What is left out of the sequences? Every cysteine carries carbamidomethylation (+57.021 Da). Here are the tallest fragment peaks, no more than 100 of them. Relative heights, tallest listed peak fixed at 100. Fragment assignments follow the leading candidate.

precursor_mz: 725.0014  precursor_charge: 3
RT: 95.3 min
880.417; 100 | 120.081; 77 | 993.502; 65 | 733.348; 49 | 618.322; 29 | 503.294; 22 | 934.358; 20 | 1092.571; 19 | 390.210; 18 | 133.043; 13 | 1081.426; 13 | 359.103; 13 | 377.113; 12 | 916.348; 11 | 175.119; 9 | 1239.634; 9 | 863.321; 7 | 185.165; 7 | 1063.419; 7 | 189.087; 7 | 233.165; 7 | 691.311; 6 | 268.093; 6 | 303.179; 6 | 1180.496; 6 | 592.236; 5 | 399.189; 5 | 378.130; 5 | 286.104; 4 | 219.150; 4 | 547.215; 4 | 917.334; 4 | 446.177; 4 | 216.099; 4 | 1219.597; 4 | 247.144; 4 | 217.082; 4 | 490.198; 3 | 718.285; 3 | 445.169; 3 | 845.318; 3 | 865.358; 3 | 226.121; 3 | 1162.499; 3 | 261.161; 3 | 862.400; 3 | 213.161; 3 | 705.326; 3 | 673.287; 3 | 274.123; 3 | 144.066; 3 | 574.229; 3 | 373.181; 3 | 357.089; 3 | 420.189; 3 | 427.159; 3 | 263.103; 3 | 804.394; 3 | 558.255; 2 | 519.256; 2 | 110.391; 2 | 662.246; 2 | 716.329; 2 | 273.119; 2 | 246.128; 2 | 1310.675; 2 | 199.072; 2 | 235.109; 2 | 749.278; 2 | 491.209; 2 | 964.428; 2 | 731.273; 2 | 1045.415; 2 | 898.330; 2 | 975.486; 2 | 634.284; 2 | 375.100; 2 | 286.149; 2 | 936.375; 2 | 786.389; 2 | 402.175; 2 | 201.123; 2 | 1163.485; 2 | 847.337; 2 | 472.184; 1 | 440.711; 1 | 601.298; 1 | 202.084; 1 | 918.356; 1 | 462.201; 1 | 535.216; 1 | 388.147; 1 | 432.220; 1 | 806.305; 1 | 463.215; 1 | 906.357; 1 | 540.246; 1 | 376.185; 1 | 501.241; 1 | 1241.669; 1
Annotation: 175.119 y1+ | 303.179 y2+ | 390.210 y3+ | 503.294 y4+ | 618.322 y5+ | 733.348 y6+ | 880.417 y7+ | 440.711 y7++ | 993.502 y8+ | 1092.571 y9+ | 1239.634 y10+ | 1310.675 y11+ | 217.082 b2+ | 377.113 b3+ | 490.198 b4+ | 547.215 b5+ | 662.246 b6+ | 749.278 b7+ | 806.305 b8+ | 863.321 b9+ | 934.358 b10+ | 1081.426 b11+ | 1180.496 b12+ | 286.149 y2-NH3+ | 373.181 y3-NH3+ | 601.298 y5-NH3+ | 862.400 y7-H2O+ | 975.486 y8-H2O+ | 199.072 b2-H2O+ | 359.103 b3-H2O+ | 472.184 b4-H2O+ | 731.273 b7-H2O+ | 845.318 b9-H2O+ | 916.348 b10-H2O+ | 1063.419 b11-H2O+ | 189.087 a2+ | 462.201 a4+ | 906.357 a10+ | 185.165 VI-CO internal | 201.123 LS internal | 202.084 SGG internal | 213.161 VI internal | 216.099 SQ internal | 219.150 FV-CO internal | 233.165 IF-CO internal | 235.109 FD-CO internal | 246.128 CL-CO internal | 247.144 FV internal | 261.161 IF internal | 263.103 FD internal | 273.119 SGGA internal | 274.123 CL internal | 376.185 IFD internal | 378.130 FDD internal | 120.081 imm(F) | 133.043 imm(C(cam))
Likeliest peptide: DTCLGDSGGAFVIFDDLSQR (confidence 99%)
Monoisotopic mass: 2171.9793 Da
Precursor mass error: +1.4 ppm
Share of listed intensity explained: 84%
Cleavages seen: 18 of 19
Protein match: Isoform 2 of Mannan-binding lectin serine protease 1 (MASP1, P48740-2)
Taxon: Homo sapiens

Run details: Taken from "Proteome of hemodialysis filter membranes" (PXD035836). Sample species: Homo sapiens. Recorded for this sample: material: hemodialysis membrane eluate; clinical group: end stage renal disease; treatment: hemodialysis; extract: chaotropic buffer elution; time: day 5; method: Orbitrap Exploris 480 with FAIMS. Digestion of the proteins employed trypsin. Note that fragmentation was by HCD.